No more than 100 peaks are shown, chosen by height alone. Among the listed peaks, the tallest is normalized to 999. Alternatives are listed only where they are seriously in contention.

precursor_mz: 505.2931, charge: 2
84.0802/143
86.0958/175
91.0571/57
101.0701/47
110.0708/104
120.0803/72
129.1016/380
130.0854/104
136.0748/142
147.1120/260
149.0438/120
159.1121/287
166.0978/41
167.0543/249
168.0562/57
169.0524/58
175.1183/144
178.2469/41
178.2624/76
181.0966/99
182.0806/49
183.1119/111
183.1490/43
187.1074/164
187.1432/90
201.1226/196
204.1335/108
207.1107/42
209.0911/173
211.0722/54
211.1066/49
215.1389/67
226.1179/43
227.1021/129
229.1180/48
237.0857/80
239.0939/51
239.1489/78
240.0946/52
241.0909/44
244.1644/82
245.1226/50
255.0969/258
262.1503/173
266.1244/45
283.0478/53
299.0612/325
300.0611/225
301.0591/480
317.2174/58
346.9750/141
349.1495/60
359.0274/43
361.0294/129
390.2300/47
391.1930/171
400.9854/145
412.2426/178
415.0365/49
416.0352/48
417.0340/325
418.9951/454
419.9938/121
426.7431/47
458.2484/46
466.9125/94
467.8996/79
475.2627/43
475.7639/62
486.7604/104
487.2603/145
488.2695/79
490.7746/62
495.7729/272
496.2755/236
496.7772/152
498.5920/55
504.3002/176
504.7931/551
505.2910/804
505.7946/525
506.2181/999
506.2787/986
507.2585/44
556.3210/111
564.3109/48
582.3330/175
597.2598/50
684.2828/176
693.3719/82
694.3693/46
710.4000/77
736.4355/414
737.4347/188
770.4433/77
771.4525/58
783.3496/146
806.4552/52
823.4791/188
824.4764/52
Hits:
* SVLQHQIGK 99%
Molecular formula: C44H76N14O13
Mass error: +0.0 ppm
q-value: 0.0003
Observed mass: 1008.572 Da
Stretches of unproven order: S1-V2, H5-Q6
Peak identities: 84.0802 imm. K-NH3, 86.0958 imm. L/I, 101.0701 imm. Q, 110.0708 imm. H, 129.1016 y1-H2O, 130.0854 y1-NH3, 147.1120 y1, 159.1121 a2, 187.1074 b2, 204.1335 y2, 317.2174 y3, 412.2426 y7²⁺, 505.2910 precursor²⁺, 505.7946 precursor²⁺ iso1, 582.3330 y5, 693.3719 b6, 694.3693 b6 iso1, 710.4000 y6, 806.4552 b7, 823.4791 y7, 824.4764 y7 iso1

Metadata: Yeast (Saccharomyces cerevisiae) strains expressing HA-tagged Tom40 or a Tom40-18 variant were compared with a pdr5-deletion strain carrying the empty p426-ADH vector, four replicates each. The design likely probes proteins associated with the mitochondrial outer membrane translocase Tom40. Experimental condition: organism: Saccharomyces cerevisiae. Protease used: trypsin. Frag. method: HCD.